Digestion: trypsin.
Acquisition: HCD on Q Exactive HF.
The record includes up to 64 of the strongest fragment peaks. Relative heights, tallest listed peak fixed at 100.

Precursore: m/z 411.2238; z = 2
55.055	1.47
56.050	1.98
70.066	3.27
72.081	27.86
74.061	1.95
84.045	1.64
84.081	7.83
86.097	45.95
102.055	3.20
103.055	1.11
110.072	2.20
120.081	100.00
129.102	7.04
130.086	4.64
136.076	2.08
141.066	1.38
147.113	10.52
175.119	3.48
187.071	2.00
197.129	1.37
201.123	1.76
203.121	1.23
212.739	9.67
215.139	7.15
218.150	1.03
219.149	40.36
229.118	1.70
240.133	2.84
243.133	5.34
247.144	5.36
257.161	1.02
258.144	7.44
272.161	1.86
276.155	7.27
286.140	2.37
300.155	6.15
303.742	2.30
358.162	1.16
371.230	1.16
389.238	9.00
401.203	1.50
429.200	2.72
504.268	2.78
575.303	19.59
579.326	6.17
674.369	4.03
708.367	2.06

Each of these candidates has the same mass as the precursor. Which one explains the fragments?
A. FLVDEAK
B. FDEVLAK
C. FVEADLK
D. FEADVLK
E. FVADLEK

Chosen: E (FVADLEK).

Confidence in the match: 99%
Fragment ions: y1 (147.11), y2 (276.16), y3 (389.24), y4 (504.27), y5 (575.30), y6 (674.37), b2 (247.14), y1-H2O (129.10), y1-NH3 (130.09), y2-H2O (258.14), y3-H2O (371.23), a2 (219.15), internal-AD (187.07), internal-DL-CO (201.12), internal-DL (229.12), internal-VAD (286.14), internal-DLE (358.16), internal-ADLE (429.20), immonium V (72.08), immonium E-H2O (84.05), immonium K-NH3 (84.08), immonium L/I (86.10), immonium E (102.06), immonium F (120.08)
Looks chimeric with: LEGTFVR (2+), giving y1 (175.12), b2 (243.13), b3 (300.16), b4 (401.20), y5 (579.33), y6 (708.37)